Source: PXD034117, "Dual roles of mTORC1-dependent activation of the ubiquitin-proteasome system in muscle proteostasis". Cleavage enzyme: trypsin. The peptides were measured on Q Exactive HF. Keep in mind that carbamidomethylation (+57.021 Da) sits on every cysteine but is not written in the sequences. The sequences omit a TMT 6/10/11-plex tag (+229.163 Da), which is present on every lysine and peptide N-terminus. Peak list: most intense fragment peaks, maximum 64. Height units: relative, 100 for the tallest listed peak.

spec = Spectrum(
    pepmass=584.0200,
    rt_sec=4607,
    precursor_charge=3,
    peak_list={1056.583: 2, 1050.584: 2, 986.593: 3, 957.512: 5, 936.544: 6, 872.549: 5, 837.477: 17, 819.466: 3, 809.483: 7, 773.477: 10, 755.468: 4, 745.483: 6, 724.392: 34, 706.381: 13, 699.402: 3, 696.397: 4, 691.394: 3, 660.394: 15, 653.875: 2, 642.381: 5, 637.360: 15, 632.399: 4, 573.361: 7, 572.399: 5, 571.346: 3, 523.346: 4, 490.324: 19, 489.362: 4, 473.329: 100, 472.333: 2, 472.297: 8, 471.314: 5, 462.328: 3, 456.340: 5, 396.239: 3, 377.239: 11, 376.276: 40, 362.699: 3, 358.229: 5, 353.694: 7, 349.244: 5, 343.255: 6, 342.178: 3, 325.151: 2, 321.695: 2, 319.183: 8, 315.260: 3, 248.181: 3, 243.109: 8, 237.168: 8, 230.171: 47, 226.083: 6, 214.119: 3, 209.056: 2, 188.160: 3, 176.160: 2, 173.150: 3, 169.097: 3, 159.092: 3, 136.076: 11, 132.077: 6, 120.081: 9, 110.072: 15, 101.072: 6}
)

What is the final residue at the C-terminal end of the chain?
Lysine, K.

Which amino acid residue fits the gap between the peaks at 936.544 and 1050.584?
The spacing comes out at 114.040. That corresponds to asparagine (N), residue mass 114.043.

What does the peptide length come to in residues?
Peptide length = 11 residues.

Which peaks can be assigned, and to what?
mz,ion
376.276,y1 +K
473.329,y2 +P
237.168,y2 2+
572.399,y3 +V
377.239,b1 +F
490.324,b2 +L
637.360,b3 +M(ox)
724.392,b4 +S
837.477,b5 +L
936.544,b6 +V
1050.584,b7 +N
573.361,b3-CH4SO
660.394,b4-CH4SO
706.381,b4-H2O
773.477,b5-CH4SO
819.466,b5-H2O
872.549,b6-CH4SO
986.593,b7-CH4SO
349.244,a1
462.328,a2
696.397,a4
809.483,a5
214.119,int. VN
243.109,int. NQ
342.178,int. VNQ
101.072,immonium Q
120.081,immonium F
230.171,intact tag

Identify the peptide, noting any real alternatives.
#1 FLM(ox)SLVNQVPK - 0.99

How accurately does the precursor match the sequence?
The m/z should be 584.0161 in theory, so the error is +6.7 ppm.

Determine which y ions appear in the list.
y1, y2 and y3.